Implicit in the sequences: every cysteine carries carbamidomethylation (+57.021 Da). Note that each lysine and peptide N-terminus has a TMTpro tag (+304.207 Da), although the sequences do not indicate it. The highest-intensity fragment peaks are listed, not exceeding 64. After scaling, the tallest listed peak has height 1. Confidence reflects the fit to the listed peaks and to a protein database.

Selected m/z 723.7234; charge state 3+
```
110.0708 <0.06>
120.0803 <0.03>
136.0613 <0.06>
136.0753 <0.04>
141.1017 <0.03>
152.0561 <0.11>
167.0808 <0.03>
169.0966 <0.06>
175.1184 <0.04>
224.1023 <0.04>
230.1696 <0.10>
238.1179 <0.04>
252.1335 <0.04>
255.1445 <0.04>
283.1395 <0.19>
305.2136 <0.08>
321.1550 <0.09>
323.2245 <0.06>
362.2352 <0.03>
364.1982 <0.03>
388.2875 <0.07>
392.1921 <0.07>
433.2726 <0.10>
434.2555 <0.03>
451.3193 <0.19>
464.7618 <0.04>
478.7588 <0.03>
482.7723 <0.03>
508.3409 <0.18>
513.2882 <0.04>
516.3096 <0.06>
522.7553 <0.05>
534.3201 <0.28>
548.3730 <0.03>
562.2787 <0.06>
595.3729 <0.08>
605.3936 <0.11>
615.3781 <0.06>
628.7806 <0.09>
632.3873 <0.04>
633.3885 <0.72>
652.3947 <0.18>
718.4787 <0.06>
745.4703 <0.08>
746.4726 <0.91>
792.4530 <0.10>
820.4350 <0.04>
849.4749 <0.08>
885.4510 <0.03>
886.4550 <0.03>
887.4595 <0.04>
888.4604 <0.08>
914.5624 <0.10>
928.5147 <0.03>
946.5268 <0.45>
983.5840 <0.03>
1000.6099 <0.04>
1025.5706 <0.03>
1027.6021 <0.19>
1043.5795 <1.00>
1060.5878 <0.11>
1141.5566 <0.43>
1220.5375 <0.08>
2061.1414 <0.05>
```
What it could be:
* GATVLPANPPGS(ph)AGSGK, probability 99%
Formula: C79[13C]14H156N21[15N]4O31P
Theoretical neutral mass: 2168.1488 Da
Backbone bonds with an ion: 12 of 16
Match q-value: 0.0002
Protein's organism: Mus musculus
Ions assigned: [(141.1017, "int(PA-28)"), (169.0966, "int(PA)"), (252.1335, "int(PPG)"), (283.1395, "int(PAN)"), (305.2136, "cleaved tag"), (362.2352, "b1"), (433.2726, "b2"), (451.3193, "y1"), (508.3409, "y2"), (516.3096, "b3-18"), (522.7553, "y8^2"), (534.3201, "b3"), (562.2787, "y9-18^2"), (595.3729, "y3"), (605.3936, "a4"), (615.3781, "b4-18"), (633.3885, "b4"), (652.3947, "y4"), (718.4787, "a5"), (746.4726, "b5"), (792.4530, "y6-98"), (849.4749, "y7-98"), (914.5624, "b7"), (946.5268, "y8-98"), (1043.5795, "y9-98"), (1141.5566, "y9")]

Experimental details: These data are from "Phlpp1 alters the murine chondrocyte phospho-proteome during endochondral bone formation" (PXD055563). Sample source (organism): Mus musculus. Cleavage enzyme: trypsin. Instrument = Orbitrap Fusion Lumos.